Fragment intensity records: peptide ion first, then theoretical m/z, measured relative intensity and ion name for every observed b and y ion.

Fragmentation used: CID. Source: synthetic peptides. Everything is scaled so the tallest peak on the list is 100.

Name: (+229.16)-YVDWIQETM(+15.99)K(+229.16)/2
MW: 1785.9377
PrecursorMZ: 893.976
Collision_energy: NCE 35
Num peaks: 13
393.2336 15 b_1
492.3019 15 b_2
607.3289 100 b_3
624.3588 8 y_3
793.4082 23 b_4
881.4600 15 y_5
906.4922 15 b_5
994.5441 8 y_6
1034.5509 8 b_6
1163.5934 15 b_7
1180.6234 62 y_7
1295.6503 15 y_8
1394.7188 8 y_9

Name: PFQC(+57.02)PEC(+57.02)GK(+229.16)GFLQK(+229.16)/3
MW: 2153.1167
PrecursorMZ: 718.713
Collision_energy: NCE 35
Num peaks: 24
245.1284 3 b_2
373.1870 8 b_3
376.2757 8 y_1
504.3343 8 y_2
533.2177 10 b_4
589.8867 3 y_6++
617.4184 10 y_3
618.3975 13 y_7++
630.2704 2 b_5
667.3152 8 b_9++
695.8259 9 b_10++
698.4128 54 y_8++
759.3130 3 b_6
762.9341 3 y_9++
764.4868 3 y_4
769.3601 6 b_11++
811.4604 100 y_10++
821.5082 8 y_5
825.9022 3 b_12++
889.9314 2 b_13++
891.4758 45 y_11++
919.3437 1 b_7
955.5051 11 y_12++
1029.0393 2 y_13++

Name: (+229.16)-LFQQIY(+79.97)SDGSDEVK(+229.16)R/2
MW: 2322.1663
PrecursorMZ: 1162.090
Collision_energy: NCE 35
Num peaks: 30
343.2543 3 b_1
490.3227 7 b_2
532.3768 3 y_2
567.8013 1 y_8++
618.3813 10 b_3
631.4453 7 y_3
746.4398 17 b_4
760.4879 39 y_4
789.3741 1 y_11++
853.4034 2 y_12++
859.5239 17 b_5
875.5148 6 y_5
917.4327 4 y_13++
962.5468 4 y_6
990.9669 6 y_14++
1019.5683 100 y_7
1075.0345 16 b_14++
1102.5536 11 b_6
1134.5952 11 y_8
1189.5856 3 b_7
1221.6273 8 y_9
1304.6125 70 b_8
1361.6340 2 b_9
1448.6660 2 b_10
1464.6569 7 y_10
1563.6930 26 b_11
1577.7410 5 y_11
1692.7356 4 b_12
1791.8040 2 b_13
1980.9265 2 y_14

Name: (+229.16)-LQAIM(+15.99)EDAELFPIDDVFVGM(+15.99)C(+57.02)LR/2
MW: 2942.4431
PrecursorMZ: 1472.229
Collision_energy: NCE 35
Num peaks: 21
471.3128 8 b_2
542.3500 8 b_3
652.2905 15 y_5
655.4340 23 b_4
898.4274 8 y_7
931.5120 8 b_6
997.4958 31 y_8
1046.5389 46 b_7
1112.5227 54 y_9
1117.5760 15 b_8
1227.5497 8 y_10
1246.6187 38 b_9
1359.7028 69 b_10
1437.6865 100 y_12
1506.7711 100 b_11
1584.7549 46 y_13
1697.8390 23 y_14
1826.8816 8 y_15
1831.9349 38 b_14
1897.9187 46 y_16
1946.9619 23 b_15

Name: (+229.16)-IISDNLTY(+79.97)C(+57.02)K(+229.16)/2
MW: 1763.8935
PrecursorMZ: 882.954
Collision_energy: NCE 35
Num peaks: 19
343.2543 33 b_1
376.2757 31 y_1
456.3383 26 b_2
536.3064 16 y_2
543.3704 10 b_3
655.2885 2 y_8++
658.3973 100 b_4
711.8305 2 y_9++
772.4402 18 b_5
779.3361 18 y_3
885.5243 3 b_6
986.5720 11 b_7
993.4678 12 y_5
1107.5107 79 y_6
1222.5376 11 y_7
1229.6017 4 b_8
1309.5697 32 y_8
1389.6323 7 b_9
1422.6538 24 y_9

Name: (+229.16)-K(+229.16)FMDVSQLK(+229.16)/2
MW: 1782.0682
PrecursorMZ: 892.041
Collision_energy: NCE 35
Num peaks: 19
376.2757 24 y_1
489.3598 13 y_2
490.7856 8 b_4++
540.3198 3 b_5++
587.4281 22 b_1
617.4184 7 y_3
647.8651 12 b_7++
704.4504 22 y_4
734.4965 14 b_2
803.5188 93 y_5
865.5370 12 b_3
918.5458 10 y_6
980.5640 100 b_4
1049.5863 11 y_7
1079.6323 14 b_5
1166.6644 11 b_6
1196.6547 27 y_8
1294.7230 17 b_7
1407.8070 19 b_8

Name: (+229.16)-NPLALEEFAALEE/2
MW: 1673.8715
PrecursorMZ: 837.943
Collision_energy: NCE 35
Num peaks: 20
277.1030 18 y_2
344.2131 12 b_1
390.1871 18 y_3
461.2242 18 y_4
532.2613 18 y_5
554.3500 24 b_3
625.3871 65 b_4
679.3297 47 y_6
738.4711 82 b_5
808.3723 100 y_7
867.5137 53 b_6
937.4149 35 y_8
996.5563 41 b_7
1050.4990 18 y_9
1121.5361 18 y_10
1143.6248 41 b_8
1214.6619 41 b_9
1285.6990 76 b_10
1331.6730 12 y_12
1398.7831 59 b_11

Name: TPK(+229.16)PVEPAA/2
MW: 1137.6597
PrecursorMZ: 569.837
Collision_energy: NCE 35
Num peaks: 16
258.1448 49 y_3
327.2128 2 b_4++
376.7470 2 b_5++
387.1874 6 y_4
441.2683 23 b_6++
470.7869 12 y_7++
486.2558 1 y_5
489.7947 17 b_7++
519.3133 5 y_8++
525.3133 65 b_8++
556.3656 55 b_3
583.3086 29 y_6
653.4184 1 b_4
752.4868 16 b_5
881.5294 100 b_6
940.5665 3 y_7

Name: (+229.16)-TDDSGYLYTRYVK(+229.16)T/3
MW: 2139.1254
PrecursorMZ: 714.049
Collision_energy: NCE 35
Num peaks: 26
331.2179 4 b_1
446.2448 25 b_2
448.2818 3 y_5++
477.3234 19 y_2
498.8056 3 y_6++
561.2718 75 b_3
576.3918 15 y_3
580.3373 4 y_7++
636.8793 3 y_8++
648.3038 3 b_4
701.3460 9 b_10++
705.3253 4 b_5
718.4109 3 y_9++
739.4551 31 y_4
746.9217 6 y_10++
782.8777 4 b_11++
790.4377 100 y_11++
832.4119 9 b_12++
847.9512 34 y_12++
868.3886 29 b_6
905.4647 21 y_13++
981.4727 31 b_7
996.6039 1 y_6
1144.5360 9 b_8
1159.6672 3 y_7
1245.5836 1 b_9

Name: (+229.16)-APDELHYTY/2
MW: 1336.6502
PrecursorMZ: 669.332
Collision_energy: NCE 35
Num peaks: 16
283.1288 1 y_2
301.2073 4 b_1
446.1922 5 y_3
446.7399 100 b_6++
513.2870 14 b_3
519.2324 2 y_8++
528.2716 73 b_7++
578.7955 79 b_8++
583.2511 6 y_4
642.3297 17 b_4
696.3351 4 y_5
755.4137 49 b_5
825.3777 4 y_6
892.4726 21 b_6
1037.4574 2 y_8
1055.5359 2 b_7

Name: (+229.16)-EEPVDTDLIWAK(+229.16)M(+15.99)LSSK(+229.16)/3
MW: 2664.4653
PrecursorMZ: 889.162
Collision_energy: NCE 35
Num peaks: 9
488.2554 50 b_2
799.4035 100 b_5
826.0045 50 y_10++
928.5139 50 b_12++
934.0418 75 y_12++
1015.4781 50 b_7
1058.5736 25 b_14++
1089.6158 50 y_15++
1241.6462 25 b_9